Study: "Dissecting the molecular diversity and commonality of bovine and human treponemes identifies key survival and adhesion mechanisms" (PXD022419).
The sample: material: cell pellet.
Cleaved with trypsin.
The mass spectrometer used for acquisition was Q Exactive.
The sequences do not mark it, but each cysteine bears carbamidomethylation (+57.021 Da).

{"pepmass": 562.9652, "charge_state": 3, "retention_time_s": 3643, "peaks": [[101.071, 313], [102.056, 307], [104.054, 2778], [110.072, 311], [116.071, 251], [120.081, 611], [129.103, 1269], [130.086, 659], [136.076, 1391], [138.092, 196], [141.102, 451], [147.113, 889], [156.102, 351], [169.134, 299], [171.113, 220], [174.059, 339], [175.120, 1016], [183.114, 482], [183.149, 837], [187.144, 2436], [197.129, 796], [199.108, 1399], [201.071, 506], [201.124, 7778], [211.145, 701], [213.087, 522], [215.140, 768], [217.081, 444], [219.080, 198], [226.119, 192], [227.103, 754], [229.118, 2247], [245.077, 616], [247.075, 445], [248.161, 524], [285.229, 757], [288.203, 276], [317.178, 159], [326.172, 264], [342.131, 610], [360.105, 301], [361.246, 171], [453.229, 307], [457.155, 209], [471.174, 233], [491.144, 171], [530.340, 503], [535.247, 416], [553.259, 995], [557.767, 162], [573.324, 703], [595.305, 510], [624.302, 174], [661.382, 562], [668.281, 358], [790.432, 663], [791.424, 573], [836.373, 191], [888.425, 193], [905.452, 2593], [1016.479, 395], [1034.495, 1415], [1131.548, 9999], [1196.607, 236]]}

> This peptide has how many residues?
The peptide has 14 residues.

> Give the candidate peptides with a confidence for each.
DLLTLPEDEMNKIR (confidence 99%)

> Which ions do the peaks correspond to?
1131.55 [y9], 201.12 [a2], 104.05 [imm. M], 905.45 [y7], 187.14 [LT-CO internal], 229.12 [b2], 1034.50 [y8], 199.11 [PE-CO internal], 175.12 [y1], 183.15 [LP-CO internal], 197.13 [LT-H2O internal], 215.14 [LT internal], 227.10 [PE internal], 211.15 [LP internal], 790.43 [y6], 245.08 [ED internal], 342.13 [PED internal], 661.38 [y5], 530.34 [y4], 217.08 [ED-CO internal], 1016.48 [y8-H2O], 102.06 [imm. E], 453.23 [y7^2], 288.20 [y2], 471.17 [PEDE internal], 888.43 [y7-NH3], 557.77 [y9-NH3^2]

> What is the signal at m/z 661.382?
The identity of the m/z 661.382 peak is y5: the last 5 residues (MNKIR), charge 1+.